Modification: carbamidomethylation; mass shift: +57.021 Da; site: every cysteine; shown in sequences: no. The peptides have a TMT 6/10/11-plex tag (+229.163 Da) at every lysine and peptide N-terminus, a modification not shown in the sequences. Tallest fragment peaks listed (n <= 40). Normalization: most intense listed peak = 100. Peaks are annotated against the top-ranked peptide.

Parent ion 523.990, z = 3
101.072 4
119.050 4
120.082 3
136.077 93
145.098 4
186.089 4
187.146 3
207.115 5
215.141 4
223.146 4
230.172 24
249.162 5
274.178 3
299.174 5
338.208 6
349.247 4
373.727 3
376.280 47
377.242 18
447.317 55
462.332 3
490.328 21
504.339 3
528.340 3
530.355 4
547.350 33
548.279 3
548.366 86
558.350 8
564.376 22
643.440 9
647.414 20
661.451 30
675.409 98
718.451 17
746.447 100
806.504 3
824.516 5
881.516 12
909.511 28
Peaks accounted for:
* 376.280 = y1
* 447.317 = y2
* 548.366 = y3
* 661.451 = y4
* 824.516 = y5
* 377.242 = b1
* 490.328 = b2
* 547.350 = b3
* 675.409 = b4
* 746.447 = b5
* 909.511 = b6
* 530.355 = y3-18
* 643.440 = y4-18
* 806.504 = y5-18
* 349.247 = a1
* 462.332 = a2
* 647.414 = a4
* 718.451 = a5
* 881.516 = a6
* 186.089 = internal GQ
* 187.146 = internal LT-28
* 215.141 = internal LT
* 299.174 = internal LGQ
* 101.072 = imm Q
* 120.082 = imm F
* 136.077 = imm Y
* 230.172 = intact tag
Proposed peptide: FLGQAYLTAK [99%]
Modified residues: only the fixed ones; Share of listed intensity explained: 91%; Backbone bonds with an ion: 9 of 9; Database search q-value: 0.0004; Protein's organism: Desulfitobacterium hafniense; Observed mass: 1568.948 Da

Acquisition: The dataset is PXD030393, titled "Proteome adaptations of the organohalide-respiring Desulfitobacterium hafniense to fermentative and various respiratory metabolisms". Sample: Desulfitobacterium hafniense DCB-2. Recorded for this sample: strain: DCB-2; material: cells; extract: OFF-Gel peptide fraction; fraction: 12. The peptides come from proteins digested with trypsin. Fragmentation by HCD; spectra measured on Orbitrap Fusion Lumos.